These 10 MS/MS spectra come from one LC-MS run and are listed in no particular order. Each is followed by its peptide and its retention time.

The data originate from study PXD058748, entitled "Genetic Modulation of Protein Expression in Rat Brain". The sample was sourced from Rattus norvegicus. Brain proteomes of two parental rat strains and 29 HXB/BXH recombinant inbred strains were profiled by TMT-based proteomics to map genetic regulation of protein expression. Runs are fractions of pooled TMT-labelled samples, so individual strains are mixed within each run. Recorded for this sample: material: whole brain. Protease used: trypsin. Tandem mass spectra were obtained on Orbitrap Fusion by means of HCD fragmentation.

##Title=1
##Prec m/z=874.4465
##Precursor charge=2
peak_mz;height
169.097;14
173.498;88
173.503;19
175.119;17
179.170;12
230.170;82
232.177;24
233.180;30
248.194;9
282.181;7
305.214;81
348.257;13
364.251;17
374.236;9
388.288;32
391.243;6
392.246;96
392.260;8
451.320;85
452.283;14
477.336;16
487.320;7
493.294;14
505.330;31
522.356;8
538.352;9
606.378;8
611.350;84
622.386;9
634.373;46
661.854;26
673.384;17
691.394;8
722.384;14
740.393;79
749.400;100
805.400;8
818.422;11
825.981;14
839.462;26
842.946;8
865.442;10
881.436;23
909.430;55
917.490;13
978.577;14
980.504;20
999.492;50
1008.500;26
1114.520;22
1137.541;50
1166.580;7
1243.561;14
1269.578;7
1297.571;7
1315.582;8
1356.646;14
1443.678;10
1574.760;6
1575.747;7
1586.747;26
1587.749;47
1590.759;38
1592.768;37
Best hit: [TMTpro]-SLEDC[Carbamidomethyl]VEC[Carbamidomethyl]K[TMTpro]
Chance of being right: 0.99
Annotation: 451.320 = y1, 611.350 = y2, 740.393 = y3, 839.462 = y4, 999.492 = y5, 1114.520 = y6, 1243.561 = y7, 1356.646 = y8, 392.246 = b1, 505.330 = b2, 634.373 = b3, 749.400 = b4, 909.430 = b5, 1008.500 = b6, 1137.541 = b7, 1297.571 = b8, 722.384 = y3-H2O, 487.320 = b2-H2O, 364.251 = a1, 477.336 = a2, 606.378 = a3, 881.436 = a5, 980.504 = a6, 1269.578 = a8, 865.442 = parent-H2O²⁺, 305.214 = whole tag
Eluted at 38.8 min

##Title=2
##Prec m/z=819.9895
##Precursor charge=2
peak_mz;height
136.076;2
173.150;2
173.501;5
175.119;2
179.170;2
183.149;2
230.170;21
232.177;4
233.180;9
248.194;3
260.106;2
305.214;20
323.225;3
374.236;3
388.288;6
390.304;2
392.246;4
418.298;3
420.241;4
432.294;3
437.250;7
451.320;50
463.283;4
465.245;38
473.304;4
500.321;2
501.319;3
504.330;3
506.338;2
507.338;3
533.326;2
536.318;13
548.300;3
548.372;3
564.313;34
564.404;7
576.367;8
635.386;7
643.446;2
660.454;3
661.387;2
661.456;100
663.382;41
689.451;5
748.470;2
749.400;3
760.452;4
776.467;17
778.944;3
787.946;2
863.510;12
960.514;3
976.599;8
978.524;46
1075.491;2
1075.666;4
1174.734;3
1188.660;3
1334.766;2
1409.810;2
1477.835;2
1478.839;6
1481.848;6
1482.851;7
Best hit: [TMTpro]-C[Carbamidomethyl]VVLSDPLK[TMTpro]
Chance of being right: 0.99
Annotation: 451.320 = y1, 564.404 = y2, 661.456 = y3, 976.599 = y6, 1075.666 = y7, 1174.734 = y8, 465.245 = b1, 564.313 = b2, 663.382 = b3, 776.467 = b4, 978.524 = b6, 1188.660 = b8, 643.446 = y3-H2O, 960.514 = b6-H2O, 437.250 = a1, 536.318 = a2, 635.386 = a3, 748.470 = a4, 305.214 = whole tag
Eluted at 69.2 min

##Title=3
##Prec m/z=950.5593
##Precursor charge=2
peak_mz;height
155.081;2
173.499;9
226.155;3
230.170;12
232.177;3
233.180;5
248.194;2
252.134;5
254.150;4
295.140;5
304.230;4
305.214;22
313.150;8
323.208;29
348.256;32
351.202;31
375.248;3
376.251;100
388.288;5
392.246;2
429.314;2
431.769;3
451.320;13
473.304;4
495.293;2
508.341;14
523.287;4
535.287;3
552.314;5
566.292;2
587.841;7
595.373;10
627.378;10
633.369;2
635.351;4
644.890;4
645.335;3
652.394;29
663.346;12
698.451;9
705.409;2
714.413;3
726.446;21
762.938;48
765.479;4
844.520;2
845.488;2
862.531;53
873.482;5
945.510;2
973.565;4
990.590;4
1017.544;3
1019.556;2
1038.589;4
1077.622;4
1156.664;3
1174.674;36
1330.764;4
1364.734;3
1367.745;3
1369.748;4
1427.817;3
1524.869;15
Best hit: [TMTpro]-APPGVPSQPIGSGK[TMTpro]
Chance of being right: 0.99
Annotation: 451.320 = y1, 508.341 = y2, 595.373 = y3, 652.394 = y4, 765.479 = y5, 862.531 = y6, 990.590 = y7, 1077.622 = y8, 1174.674 = y9, 587.841 = y9²⁺, 1330.764 = y11, 1427.817 = y12, 714.413 = y12²⁺, 1524.869 = y13, 762.938 = y13²⁺, 376.251 = b1, 473.304 = b2, 627.378 = b4, 726.446 = b5, 1038.589 = b8, 844.520 = y6-H2O, 973.565 = y7-NH3, 1156.664 = y9-H2O, 705.409 = y12-H2O²⁺, 348.256 = a1, 698.451 = a5, 155.081 = int PG, 252.134 = int PPG, 254.150 = int PGV, 295.140 = int PSQ-H2O, 313.150 = int PSQ, 351.202 = int PPGV, 523.287 = int PSQPI, 535.287 = int PPGVPS, 566.292 = int PGVPSQ, 305.214 = whole tag
Eluted at 44.9 min

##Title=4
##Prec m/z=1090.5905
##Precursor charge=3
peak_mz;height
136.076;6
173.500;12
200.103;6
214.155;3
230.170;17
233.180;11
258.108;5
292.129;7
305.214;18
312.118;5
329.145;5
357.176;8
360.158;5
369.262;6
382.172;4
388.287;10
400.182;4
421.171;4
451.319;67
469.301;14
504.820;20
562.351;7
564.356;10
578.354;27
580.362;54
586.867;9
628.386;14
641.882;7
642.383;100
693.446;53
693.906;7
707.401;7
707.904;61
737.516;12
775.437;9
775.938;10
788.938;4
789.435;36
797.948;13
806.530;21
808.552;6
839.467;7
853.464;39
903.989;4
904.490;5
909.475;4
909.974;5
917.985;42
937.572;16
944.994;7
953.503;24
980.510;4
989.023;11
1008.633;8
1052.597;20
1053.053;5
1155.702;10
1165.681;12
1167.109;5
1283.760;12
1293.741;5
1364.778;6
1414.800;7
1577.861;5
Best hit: [TMTpro]-K[TMTpro]AEAFQMYQEAAQLDMLLEK[TMTpro]
Chance of being right: 0.99
Annotation: 451.319 = y1, 580.362 = y2, 693.446 = y3, 806.530 = y4, 937.572 = y5, 1052.597 = y6, 1165.681 = y7, 1293.741 = y8, 1364.778 = y9, 737.516 = b1, 369.262 = b1²⁺, 808.552 = b2, 469.301 = b3²⁺, 1008.633 = b4, 504.820 = b4²⁺, 1155.702 = b5, 578.354 = b5²⁺, 1283.760 = b6, 642.383 = b6²⁺, 1414.800 = b7, 707.904 = b7²⁺, 1577.861 = b8, 789.435 = b8²⁺, 853.464 = b9²⁺, 917.985 = b10²⁺, 953.503 = b11²⁺, 989.023 = b12²⁺, 1053.053 = b13²⁺, 1167.109 = b15²⁺, 562.351 = y2-H2O, 909.475 = b10-NH3²⁺, 944.994 = b11-NH3²⁺, 980.510 = b12-NH3²⁺, 200.103 = int AQ, 258.108 = int QE, 292.129 = int YQ, 329.145 = int QEA, 357.176 = int QLD, 360.158 = int LDM, 400.182 = int QEAA, 421.171 = int YQE, 136.076 = Y immonium, 305.214 = whole tag, 909.974 = b10-NH3²⁺+i
Eluted at 96.5 min

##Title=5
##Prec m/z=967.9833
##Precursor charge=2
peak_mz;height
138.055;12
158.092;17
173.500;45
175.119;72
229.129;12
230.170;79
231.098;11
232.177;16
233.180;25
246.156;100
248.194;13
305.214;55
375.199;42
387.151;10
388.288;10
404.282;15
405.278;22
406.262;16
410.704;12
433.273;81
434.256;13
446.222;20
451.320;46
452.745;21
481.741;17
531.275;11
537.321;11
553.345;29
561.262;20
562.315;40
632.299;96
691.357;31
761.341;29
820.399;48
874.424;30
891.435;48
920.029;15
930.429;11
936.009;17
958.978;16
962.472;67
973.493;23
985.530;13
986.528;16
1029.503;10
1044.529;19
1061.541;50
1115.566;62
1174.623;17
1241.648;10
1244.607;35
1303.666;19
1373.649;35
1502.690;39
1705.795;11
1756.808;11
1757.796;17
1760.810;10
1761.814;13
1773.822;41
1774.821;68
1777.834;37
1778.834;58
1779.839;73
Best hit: [TMTpro]-QEEEAAVLEAGEEAR
Chance of being right: 0.99
Annotation: 175.119 = y1, 246.156 = y2, 375.199 = y3, 561.262 = y5, 632.299 = y6, 761.341 = y7, 874.424 = y8, 973.493 = y9, 1044.529 = y10, 1115.566 = y11, 1244.607 = y12, 1373.649 = y13, 1502.690 = y14, 433.273 = b1, 562.315 = b2, 691.357 = b3, 820.399 = b4, 891.435 = b5, 962.472 = b6, 1061.541 = b7, 1174.623 = b8, 1303.666 = b9, 158.092 = y1-NH3, 229.129 = y2-NH3, 405.278 = a1, 958.978 = parent-H2O²⁺, 387.151 = int EAGE, 305.214 = whole tag
Eluted at 50.1 min

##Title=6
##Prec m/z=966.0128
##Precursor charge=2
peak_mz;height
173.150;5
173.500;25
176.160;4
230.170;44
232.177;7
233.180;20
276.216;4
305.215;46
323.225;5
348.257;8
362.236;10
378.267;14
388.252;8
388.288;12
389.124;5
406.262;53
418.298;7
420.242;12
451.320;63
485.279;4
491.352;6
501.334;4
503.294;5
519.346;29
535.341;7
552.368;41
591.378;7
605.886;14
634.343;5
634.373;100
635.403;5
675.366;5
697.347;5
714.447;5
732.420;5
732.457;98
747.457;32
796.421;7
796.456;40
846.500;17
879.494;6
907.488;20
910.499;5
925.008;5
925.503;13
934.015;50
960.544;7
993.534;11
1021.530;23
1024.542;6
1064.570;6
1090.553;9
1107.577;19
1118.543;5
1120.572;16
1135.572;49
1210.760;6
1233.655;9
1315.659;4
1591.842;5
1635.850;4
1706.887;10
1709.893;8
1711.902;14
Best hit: [TMTpro]-TIDLC[Carbamidomethyl]NNPM[Oxidation]TK[TMTpro]
Chance of being right: 0.99
Annotation: 451.320 = y1, 552.368 = y2, 796.456 = y4, 910.499 = y5, 1024.542 = y6, 406.262 = b1, 519.346 = b2, 634.373 = b3, 747.457 = b4, 907.488 = b5, 1021.530 = b6, 1135.572 = b7, 535.341 = y2-NH3, 635.403 = y3-CH4SO, 732.457 = y4-CH4SO, 846.500 = y5-CH4SO, 960.544 = y6-CH4SO, 1120.572 = y7-CH4SO, 1233.655 = y8-CH4SO, 501.334 = b2-H2O, 1118.543 = b7-NH3, 1315.659 = b9-CH4SO, 378.267 = a1, 491.352 = a2, 879.494 = a5, 993.534 = a6, 1107.577 = a7, 934.015 = parent-CH4SO²⁺, 389.124 = int C[Carbamidomethyl]NN, 305.215 = whole tag
Eluted at 43.0 min

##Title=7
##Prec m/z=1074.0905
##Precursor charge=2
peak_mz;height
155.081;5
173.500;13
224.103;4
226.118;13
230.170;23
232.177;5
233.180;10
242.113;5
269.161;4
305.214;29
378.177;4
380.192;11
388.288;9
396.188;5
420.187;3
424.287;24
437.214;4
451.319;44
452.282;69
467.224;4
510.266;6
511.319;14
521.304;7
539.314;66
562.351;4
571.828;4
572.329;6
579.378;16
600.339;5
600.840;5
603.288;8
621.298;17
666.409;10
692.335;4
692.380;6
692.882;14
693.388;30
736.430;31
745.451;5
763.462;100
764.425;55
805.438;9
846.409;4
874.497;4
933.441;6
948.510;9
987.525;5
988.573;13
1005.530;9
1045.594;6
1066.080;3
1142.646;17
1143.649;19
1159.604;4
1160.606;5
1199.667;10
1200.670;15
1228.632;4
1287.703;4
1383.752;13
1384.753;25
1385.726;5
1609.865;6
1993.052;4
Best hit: [TMTpro]-FSPGAPSGPGPQPSQK[TMTpro]
Chance of being right: 0.99
Annotation: 451.319 = y1, 579.378 = y2, 666.409 = y3, 763.462 = y4, 988.573 = y6, 1045.594 = y7, 1142.646 = y8, 571.828 = y8²⁺, 1199.667 = y9, 600.339 = y9²⁺, 1383.752 = y11, 692.380 = y11²⁺, 452.282 = b1, 539.314 = b2, 693.388 = b4, 764.425 = b5, 948.510 = b7, 1005.530 = b8, 1159.604 = b10, 562.351 = y2-NH3, 745.451 = y4-H2O, 874.497 = y5-NH3, 521.304 = b2-H2O, 987.525 = b8-H2O, 424.287 = a1, 511.319 = a2, 736.430 = a5, 155.081 = int PG, 224.103 = int SPG-H2O, 226.118 = int PQ, 242.113 = int SPG, 380.192 = int PGPQ, 396.188 = int PSGPG, 467.224 = int PGAPSG, 305.214 = whole tag, 600.840 = y9²⁺+i, 1143.649 = y8+i, 1160.606 = b10+i
Eluted at 39.1 min

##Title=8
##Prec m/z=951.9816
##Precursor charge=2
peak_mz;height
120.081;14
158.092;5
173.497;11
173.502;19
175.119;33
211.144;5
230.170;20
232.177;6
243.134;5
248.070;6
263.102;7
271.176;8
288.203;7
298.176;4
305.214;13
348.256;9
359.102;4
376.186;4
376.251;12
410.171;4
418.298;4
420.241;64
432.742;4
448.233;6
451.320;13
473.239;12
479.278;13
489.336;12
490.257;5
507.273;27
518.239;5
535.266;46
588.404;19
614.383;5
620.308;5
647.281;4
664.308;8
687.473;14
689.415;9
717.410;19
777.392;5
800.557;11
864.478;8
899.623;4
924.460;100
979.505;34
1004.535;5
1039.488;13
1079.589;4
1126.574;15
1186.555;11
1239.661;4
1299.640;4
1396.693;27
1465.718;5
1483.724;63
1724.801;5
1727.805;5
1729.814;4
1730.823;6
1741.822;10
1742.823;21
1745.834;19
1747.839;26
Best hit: [TMTpro]-DSPLFDFIESC[Carbamidomethyl]LR
Chance of being right: 0.99
Annotation: 175.119 = y1, 288.203 = y2, 448.233 = y3, 535.266 = y4, 664.308 = y5, 777.392 = y6, 924.460 = y7, 1039.488 = y8, 1186.555 = y9, 1299.640 = y10, 1396.693 = y11, 1483.724 = y12, 420.241 = b1, 507.273 = b2, 717.410 = b4, 864.478 = b5, 979.505 = b6, 1126.574 = b7, 1239.661 = b8, 158.092 = y1-NH3, 271.176 = y2-NH3, 518.239 = y4-NH3, 647.281 = y5-NH3, 1465.718 = y12-H2O, 479.278 = a2, 689.415 = a4, 211.144 = int PL, 243.134 = int IE, 248.070 = int SC[Carbamidomethyl], 263.102 = int FD, 298.176 = int SPL, 376.186 = int LFD, 410.171 = int FDF, 473.239 = int PLFD, 620.308 = int PLFDF, 120.081 = F immonium, 305.214 = whole tag
Eluted at 99.5 min

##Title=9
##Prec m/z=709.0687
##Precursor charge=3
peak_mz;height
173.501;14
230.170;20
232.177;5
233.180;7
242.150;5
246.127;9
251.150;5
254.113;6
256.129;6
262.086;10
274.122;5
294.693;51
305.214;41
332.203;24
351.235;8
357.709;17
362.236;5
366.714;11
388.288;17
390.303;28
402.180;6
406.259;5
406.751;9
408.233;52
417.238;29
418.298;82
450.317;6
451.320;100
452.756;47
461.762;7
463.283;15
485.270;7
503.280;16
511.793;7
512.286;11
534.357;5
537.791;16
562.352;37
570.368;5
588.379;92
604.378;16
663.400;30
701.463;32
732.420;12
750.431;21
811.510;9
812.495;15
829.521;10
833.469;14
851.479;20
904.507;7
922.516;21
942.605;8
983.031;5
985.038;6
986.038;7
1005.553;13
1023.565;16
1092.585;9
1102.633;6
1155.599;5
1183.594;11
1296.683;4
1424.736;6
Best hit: [TMTpro]-GTVTSTATC[Carbamidomethyl]IQLHK[TMTpro]
Chance of being right: 0.99
Annotation: 451.320 = y1, 588.379 = y2, 294.693 = y2²⁺, 701.463 = y3, 351.235 = y3²⁺, 829.521 = y4, 942.605 = y5, 1102.633 = y6, 362.236 = b1, 463.283 = b2, 562.352 = b3, 663.400 = b4, 750.431 = b5, 851.479 = b6, 922.516 = b7, 1023.565 = b8, 1183.594 = b9, 1296.683 = b10, 1424.736 = b11, 570.368 = y2-H2O, 811.510 = y4-H2O, 812.495 = y4-NH3, 406.751 = y4-NH3²⁺, 732.420 = b5-H2O, 833.469 = b6-H2O, 904.507 = b7-H2O, 1005.553 = b8-H2O, 534.357 = a3, 1155.599 = a9, 242.150 = int IQ, 246.127 = int C[Carbamidomethyl]I-CO, 251.150 = int LH, 262.086 = int TC[Carbamidomethyl], 274.122 = int C[Carbamidomethyl]I, 402.180 = int C[Carbamidomethyl]IQ, 305.214 = whole tag
Eluted at 45.3 min

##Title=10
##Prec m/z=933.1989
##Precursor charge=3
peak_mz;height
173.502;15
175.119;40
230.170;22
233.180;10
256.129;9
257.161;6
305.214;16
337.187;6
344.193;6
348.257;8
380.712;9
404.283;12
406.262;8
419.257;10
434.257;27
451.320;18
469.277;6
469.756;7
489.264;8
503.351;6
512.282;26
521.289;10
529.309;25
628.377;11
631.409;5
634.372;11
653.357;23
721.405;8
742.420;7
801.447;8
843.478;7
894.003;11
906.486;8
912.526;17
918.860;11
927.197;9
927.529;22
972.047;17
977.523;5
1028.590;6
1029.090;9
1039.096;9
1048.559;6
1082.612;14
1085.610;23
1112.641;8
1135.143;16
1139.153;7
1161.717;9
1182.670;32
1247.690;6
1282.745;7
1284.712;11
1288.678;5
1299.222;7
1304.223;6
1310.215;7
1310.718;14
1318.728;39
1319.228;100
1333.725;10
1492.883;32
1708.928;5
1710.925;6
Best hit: [TMTpro]-ESLSGQAATRPLVATVGLNVPASVR
Chance of being right: 0.99
Annotation: 175.119 = y1, 529.309 = y5, 628.377 = y6, 742.420 = y7, 912.526 = y9, 1112.641 = y11, 1282.745 = y13, 1492.883 = y15, 1039.096 = y21²⁺, 1082.612 = y22²⁺, 1139.153 = y23²⁺, 1182.670 = y24²⁺, 434.257 = b1, 521.289 = b2, 634.372 = b3, 721.405 = b4, 906.486 = b6, 977.523 = b7, 1048.559 = b8, 653.357 = b10²⁺, 843.478 = b14²⁺, 894.003 = b15²⁺, 972.047 = b17²⁺, 1028.590 = b18²⁺, 1085.610 = b19²⁺, 1135.143 = b20²⁺, 257.161 = y2-NH3, 344.193 = y3-NH3, 512.282 = y5-NH3, 1288.678 = b10-NH3, 406.262 = a1, 927.197 = parent-H2O³⁺, 927.529 = parent-NH3³⁺, 256.129 = int PAS, 305.214 = whole tag, 1029.090 = b18²⁺+i
Eluted at 77.1 min